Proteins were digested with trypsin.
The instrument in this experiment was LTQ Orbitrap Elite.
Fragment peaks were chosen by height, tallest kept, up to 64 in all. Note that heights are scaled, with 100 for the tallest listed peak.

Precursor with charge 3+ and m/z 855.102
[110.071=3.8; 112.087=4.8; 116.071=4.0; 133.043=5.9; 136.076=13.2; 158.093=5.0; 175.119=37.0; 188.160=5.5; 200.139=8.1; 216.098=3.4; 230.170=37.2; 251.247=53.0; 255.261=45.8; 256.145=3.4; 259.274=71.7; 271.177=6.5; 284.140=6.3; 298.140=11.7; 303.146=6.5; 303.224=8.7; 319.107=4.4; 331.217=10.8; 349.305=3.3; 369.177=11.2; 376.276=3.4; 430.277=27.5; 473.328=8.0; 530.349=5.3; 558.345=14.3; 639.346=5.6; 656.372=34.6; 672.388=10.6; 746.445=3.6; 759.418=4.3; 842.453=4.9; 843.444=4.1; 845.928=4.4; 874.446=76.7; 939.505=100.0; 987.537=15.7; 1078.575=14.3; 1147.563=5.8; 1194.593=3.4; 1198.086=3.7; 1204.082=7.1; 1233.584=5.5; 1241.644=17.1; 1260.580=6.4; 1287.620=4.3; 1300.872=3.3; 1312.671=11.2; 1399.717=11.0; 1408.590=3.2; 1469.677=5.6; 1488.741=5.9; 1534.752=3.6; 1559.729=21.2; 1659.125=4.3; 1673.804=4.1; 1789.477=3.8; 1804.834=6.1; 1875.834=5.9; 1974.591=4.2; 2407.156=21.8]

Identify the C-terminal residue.
It is arginine (R).

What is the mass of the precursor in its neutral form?
Computed: 2562.284 Da. Method: (m/z − 1.00728) × 3.

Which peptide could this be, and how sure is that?
- (+229.16)-TNINSDLC(+57.02)SAYRPWPEAAIR (99%)

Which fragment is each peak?
112.087 R-17 immonium; 133.043 C(cam) immonium; 136.076 Y immonium; 158.093 y1-17; 175.119 y1; 230.170 whole tag; 256.145 int. PW-28; 271.177 y2-17; 284.140 int. PW; 298.140 int. PEA; 303.224 a1; 319.107 int. C(+57.02)SA; 331.217 b1; 369.177 int. PEAA; 430.277 y4; 530.349 a3; 558.345 b3; 639.346 y6-17; 656.372 y6; 672.388 b4; 759.418 b5; 842.453 y7; 874.446 b6; 939.505 y8; 987.537 b7; 1078.575 y9-17; 1147.563 b8; 1241.644 y10-17; 1287.620 b10-18; 1312.671 y11-17; 1399.717 y12-17; 1559.729 y13-17